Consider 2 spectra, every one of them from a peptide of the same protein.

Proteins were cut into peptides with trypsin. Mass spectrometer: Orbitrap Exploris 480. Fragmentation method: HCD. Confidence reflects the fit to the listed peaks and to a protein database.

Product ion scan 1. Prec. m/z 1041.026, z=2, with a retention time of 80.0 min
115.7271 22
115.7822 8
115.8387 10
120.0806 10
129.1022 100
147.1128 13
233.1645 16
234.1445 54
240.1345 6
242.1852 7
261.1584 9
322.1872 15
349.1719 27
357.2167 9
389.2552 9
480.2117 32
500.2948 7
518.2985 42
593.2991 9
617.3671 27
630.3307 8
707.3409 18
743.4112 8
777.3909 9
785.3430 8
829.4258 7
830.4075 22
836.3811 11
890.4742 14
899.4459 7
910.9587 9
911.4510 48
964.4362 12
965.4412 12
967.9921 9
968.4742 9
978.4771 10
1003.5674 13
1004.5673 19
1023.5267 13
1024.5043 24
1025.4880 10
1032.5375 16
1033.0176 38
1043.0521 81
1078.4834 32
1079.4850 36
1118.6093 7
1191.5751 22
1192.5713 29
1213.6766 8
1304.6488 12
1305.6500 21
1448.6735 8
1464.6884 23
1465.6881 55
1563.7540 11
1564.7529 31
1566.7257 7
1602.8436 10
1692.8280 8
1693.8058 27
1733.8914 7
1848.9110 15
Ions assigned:
imm. F 120.0806
y1-H2O 129.1022
y1 147.1128
a2 233.1645
y2 234.1445
b2 261.1584
y3 349.1719
b3 389.2552
y4 480.2117
b4 518.2985
y5 593.2991
b5 617.3671
y6 707.3409
b6 777.3909
y7 836.3811
b7 890.4742
y15++ 910.9587
y8 964.4362
y8 13C 965.4412
b8 1003.5674
y9 1078.4834
y9 13C 1079.4850
y10 1191.5751
y10 13C 1192.5713
y11 1304.6488
y12 1464.6884
y13 1563.7540
Candidate: FLKEVC[Carbamidomethyl]LLNQENIMDSK
Posterior probability: 99%

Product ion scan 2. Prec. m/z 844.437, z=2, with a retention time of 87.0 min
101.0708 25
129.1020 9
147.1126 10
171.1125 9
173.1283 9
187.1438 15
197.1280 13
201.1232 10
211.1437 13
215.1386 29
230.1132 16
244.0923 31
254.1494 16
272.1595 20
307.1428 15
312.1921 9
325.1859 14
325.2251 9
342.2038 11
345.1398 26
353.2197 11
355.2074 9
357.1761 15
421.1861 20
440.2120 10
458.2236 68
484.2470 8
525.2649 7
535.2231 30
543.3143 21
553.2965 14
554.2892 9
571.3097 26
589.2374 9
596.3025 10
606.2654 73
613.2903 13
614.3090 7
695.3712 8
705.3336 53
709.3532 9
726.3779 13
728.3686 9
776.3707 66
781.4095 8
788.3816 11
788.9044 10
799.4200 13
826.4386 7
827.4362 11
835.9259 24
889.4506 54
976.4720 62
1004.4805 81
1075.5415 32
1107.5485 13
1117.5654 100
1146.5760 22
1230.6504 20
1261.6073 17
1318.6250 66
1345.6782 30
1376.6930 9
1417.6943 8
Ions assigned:
imm. Q 101.0708
y1-H2O 129.1020
y1 147.1126
AV internal 171.1125
a2 187.1438
b2-H2O 197.1280
b2 215.1386
TQ internal 230.1132
QD internal 244.0923
y2 307.1428
b3-H2O 325.1859
DIL internal 342.2038
TQD internal 345.1398
QDI internal 357.1761
y3 421.1861
b4-H2O 440.2120
b4 458.2236
y4 535.2231
a5 543.3143
b5-H2O 553.2965
b5 571.3097
y5-NH3 589.2374
y5 606.2654
y6 705.3336
y13-H2O++ 728.3686
y7 776.3707
b7-H2O 781.4095
b7 799.4200
precursor-NH3++ 835.9259
y8 889.4506
y9 1004.4805
y10 1117.5654
y11 1230.6504
y12 1345.6782
Candidate: LTQDILDLAVANNC[Carbamidomethyl]K
Posterior probability: 99%

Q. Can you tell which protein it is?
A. Elongation factor Ts (tsf, A0A412XYZ8, Bacteroides intestinalis).

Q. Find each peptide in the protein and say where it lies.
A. LTQDILDLAVANNCK (91-105), FLKEVCLLNQENIMDSK (287-303).

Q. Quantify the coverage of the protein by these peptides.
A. 10%, that is 32 of 330 residues.